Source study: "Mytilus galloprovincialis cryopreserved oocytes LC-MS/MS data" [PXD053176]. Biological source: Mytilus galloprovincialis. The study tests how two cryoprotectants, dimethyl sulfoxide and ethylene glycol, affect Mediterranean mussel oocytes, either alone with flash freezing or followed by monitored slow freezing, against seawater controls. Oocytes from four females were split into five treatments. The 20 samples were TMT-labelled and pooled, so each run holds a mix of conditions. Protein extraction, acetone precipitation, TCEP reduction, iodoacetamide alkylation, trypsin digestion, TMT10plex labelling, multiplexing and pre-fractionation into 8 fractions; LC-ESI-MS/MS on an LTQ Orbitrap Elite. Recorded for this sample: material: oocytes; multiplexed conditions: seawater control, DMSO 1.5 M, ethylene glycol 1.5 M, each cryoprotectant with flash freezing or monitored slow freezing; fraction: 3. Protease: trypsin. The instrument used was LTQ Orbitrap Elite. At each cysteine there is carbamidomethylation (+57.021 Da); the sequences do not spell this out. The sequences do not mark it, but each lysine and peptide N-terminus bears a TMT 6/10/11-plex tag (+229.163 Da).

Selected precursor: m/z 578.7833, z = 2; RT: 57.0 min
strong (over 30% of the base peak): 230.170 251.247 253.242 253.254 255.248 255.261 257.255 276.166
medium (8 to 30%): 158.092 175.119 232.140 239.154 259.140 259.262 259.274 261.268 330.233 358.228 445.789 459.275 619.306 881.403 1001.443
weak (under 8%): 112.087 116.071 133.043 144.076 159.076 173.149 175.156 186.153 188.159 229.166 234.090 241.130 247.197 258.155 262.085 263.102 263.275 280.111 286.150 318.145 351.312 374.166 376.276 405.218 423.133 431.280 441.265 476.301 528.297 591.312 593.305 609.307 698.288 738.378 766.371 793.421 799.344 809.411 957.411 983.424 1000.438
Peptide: QTCFDTR
Match probability: 99%
Elemental formula: C45[13C]4H78N13[15N]O16S
Precursor mass error: -2.2 ppm
Cleavages seen: 6 of 6
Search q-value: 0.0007
From protein: Receptor ligand binding region domain-containing protein (MGAL_10B090622, A0A8B6HC44)
Position in protein: 23-29
Species: Mytilus galloprovincialis
Ions assigned: y_2+ (276.166); whole tag (230.170); y_1+ (175.119); b_1+ (358.228); b_5+ (881.403); y_2-NH3+ (259.140); b_3+ (619.306); y_1-NH3+ (158.092); a_1+ (330.233); b_2+ (459.275); a_3+ (591.312); immonium C(cam) (133.043); y_6+ (799.344); a_4+ (738.378); y_5+ (698.288); immonium R-NH3 (112.087); y_2-H2O+ (258.155); a_2+ (431.280); b_2-H2O+ (441.265); y_3-NH3+ (374.166); internal CFD (423.133); b_4+ (766.371)